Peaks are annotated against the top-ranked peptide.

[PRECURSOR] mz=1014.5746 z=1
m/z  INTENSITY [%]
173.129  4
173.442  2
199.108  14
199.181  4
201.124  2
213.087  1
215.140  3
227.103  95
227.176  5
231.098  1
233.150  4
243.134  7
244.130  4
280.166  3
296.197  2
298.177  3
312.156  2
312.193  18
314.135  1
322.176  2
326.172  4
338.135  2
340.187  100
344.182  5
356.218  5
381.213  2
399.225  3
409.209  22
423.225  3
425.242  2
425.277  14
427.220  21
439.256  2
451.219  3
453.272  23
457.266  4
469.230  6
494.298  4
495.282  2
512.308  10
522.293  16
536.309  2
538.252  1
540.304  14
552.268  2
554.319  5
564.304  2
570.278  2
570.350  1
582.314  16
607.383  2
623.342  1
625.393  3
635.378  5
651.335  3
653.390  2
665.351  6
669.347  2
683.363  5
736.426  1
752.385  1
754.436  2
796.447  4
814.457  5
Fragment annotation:
173.13,a2
201.12,b2
215.14,y2-H2O
233.15,y2
298.18,b3
322.18,int(LPE-H2O)
340.19,int(LPE)
344.18,y3-H2O
356.22,int(EII)
399.23,a4
409.21,b4-H2O
427.22,b4
453.27,int(LPEI)
457.27,y4-H2O
512.31,a5
522.29,b5-H2O
540.30,b5
570.35,y5-H2O
582.31,int(PEIIE)
625.39,a6
635.38,b6-H2O
653.39,b6
683.36,int(PEIIET)
796.45,y7-H2O
814.46,y7
Peptide call: SLPEIIETL (almost certain, 99%)
Error: +2.8 ppm
Protein: Zinc finger MYM-type protein 1 (ZMYM1, Q5SVZ6)
Protein positions: 822-830
Measured neutral mass: 1013.567 Da
Order taken from the database: S1-L2, T8-L9

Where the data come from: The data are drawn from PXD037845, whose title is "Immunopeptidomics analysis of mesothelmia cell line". Sample origin: Homo sapiens. No protease was added before measurement. Instrument = Orbitrap Fusion.